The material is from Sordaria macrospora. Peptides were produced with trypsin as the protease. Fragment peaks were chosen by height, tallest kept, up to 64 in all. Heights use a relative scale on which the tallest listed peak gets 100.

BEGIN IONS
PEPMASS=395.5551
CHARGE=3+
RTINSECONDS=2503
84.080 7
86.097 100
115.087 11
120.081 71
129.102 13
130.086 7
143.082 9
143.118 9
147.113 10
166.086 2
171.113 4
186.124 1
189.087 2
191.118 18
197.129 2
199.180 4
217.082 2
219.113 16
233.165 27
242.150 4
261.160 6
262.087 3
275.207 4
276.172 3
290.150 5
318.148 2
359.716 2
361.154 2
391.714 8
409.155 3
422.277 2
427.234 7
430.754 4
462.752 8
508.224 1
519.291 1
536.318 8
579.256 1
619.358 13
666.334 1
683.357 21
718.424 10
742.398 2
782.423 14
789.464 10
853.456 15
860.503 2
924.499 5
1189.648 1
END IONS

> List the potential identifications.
{"IFAAVM(+15.99)NFKK": "secure"}

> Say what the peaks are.
84.08 = immonium K-NH3; 86.10 = immonium L/I; 115.09 = int. AA-CO; 120.08 = immonium F; 129.10 = y1-H2O; 130.09 = y1-NH3; 143.08 = int. AA; 143.12 = int. AV-CO; 147.11 = y1; 171.11 = int. AV; 191.12 = int. FA-CO; 219.11 = int. FA; 233.17 = a2; 242.15 = int. AAV; 261.16 = b2; 262.09 = int. M(+15.99)N; 275.21 = y2; 276.17 = int. FK; 290.15 = int. FAA; 318.15 = int. AVM(+15.99); 359.72 = y6-CH4SO²⁺; 361.15 = int. VM(+15.99)N; 391.71 = y6²⁺; 409.16 = int. M(+15.99)NF; 422.28 = y3; 427.23 = y7²⁺; 430.75 = y8-CH4SO²⁺; 462.75 = y8²⁺; 508.22 = int. VM(+15.99)NF; 519.29 = y4-NH3; 536.32 = y4; 619.36 = y5-CH4SO; 666.33 = y5-NH3; 683.36 = y5; 718.42 = y6-CH4SO; 782.42 = y6; 789.46 = y7-CH4SO; 853.46 = y7; 860.50 = y8-CH4SO; 924.50 = y8

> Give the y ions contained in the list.
y1, y2, y3, y4, y5, y6, y7 and y8.

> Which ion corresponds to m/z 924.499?
The ion y8 accounts for m/z 924.499: the last 8 residues (AAVMNFKK), charge 1+.